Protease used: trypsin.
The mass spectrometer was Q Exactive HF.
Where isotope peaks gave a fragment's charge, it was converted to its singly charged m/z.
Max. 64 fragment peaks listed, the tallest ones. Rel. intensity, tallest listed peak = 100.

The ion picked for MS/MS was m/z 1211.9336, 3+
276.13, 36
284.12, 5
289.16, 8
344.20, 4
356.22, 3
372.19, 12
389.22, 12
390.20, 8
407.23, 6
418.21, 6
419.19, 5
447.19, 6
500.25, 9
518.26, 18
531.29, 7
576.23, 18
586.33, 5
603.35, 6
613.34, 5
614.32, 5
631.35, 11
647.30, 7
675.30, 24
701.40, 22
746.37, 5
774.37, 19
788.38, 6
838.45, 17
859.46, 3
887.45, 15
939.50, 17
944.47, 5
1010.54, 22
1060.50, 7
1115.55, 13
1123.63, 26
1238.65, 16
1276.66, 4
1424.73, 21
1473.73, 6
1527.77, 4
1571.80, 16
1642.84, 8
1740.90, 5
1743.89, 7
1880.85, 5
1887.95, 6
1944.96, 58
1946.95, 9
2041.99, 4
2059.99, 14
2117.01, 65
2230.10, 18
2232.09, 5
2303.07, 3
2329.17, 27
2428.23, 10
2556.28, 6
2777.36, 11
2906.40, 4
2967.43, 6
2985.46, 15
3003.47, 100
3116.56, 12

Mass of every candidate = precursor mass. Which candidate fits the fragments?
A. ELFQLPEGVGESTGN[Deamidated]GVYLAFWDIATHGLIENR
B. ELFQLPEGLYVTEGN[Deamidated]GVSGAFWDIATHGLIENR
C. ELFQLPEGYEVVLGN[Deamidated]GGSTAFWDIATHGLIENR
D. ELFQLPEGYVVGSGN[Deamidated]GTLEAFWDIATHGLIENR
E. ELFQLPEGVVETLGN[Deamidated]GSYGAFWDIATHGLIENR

C, ELFQLPEGYEVVLGN[Deamidated]GGSTAFWDIATHGLIENR. Matching the b and y ions to the spectrum gives 19 for A, 19 for B, 29 for C, 19 for D and 19 for E.

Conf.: very strong
Peak assignments:
- y28, 3003.47
- y20, 2117.01
- y18, 1944.96
- internal FQ, 276.13
- y22, 2329.17
- y10, 1123.63
- internal PEGYEV, 675.30
- y9, 1010.54
- y6, 701.40
- y12, 1424.73
- internal PEGYE, 576.23
- b4, 518.26
- y21, 2230.10
- y8, 939.50
- y7, 838.45
- y13, 1571.80
- y11, 1238.65
- y28-H2O, 2985.46
- y19, 2059.99
- y21++, 1115.55
- internal LFQ, 389.22
- y29, 3116.56
- b3-H2O, 372.19
- y26, 2777.36
- b5, 631.35
- y23, 2428.23
- b4-H2O, 500.25
- b3, 390.20
- y14, 1642.84
- y2, 289.16
- b9-NH3, 1060.50
- y4, 531.29
- y15, 1743.89
- y3, 418.21
- a5, 603.35
- internal PEGY, 447.19
- y17, 1887.95
- y17++, 944.47
- internal PEG, 284.12
- b5-H2O, 613.34
- b5-NH3, 614.32
- y19-H2O, 2041.99
- y27, 2906.40
- internal LIE, 356.22